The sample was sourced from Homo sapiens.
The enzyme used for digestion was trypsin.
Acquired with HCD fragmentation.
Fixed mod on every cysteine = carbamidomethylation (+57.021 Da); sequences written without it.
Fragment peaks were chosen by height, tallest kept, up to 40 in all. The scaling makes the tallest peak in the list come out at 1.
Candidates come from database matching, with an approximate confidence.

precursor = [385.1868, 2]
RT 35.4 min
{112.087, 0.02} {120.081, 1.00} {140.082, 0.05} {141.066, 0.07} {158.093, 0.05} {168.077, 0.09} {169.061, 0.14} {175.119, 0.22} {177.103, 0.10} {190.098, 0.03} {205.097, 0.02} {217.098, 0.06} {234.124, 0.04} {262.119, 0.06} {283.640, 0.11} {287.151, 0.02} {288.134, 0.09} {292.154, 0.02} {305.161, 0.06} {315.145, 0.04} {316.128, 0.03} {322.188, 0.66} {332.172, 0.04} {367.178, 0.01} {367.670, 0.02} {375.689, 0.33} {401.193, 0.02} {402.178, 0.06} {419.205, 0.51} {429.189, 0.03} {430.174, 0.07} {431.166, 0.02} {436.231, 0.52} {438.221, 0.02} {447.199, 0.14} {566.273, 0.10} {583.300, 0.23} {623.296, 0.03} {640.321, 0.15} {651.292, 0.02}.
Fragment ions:
imm. R-NH3 112.09
imm. F 120.08
y1-NH3 158.09
b2-H2O 169.06
y1 175.12
internal-GF-CO 177.10
internal-GF 205.10
internal-FN-CO 234.12
internal-FN 262.12
y4-NH3^2 283.64
y4^2 292.15
y2-NH3 305.16
b3-H2O 316.13
y2 322.19
y3-NH3 419.21
b4-H2O 430.17
y3 436.23
y4-NH3 566.27
y4 583.30
y5-NH3 623.30
y5 640.32
Match: Q[+0.9840]GFNFR, 95%
Error: +4.6 ppm | Backbone bonds with an ion: 5 of 5 | Measured neutral mass: 768.359 Da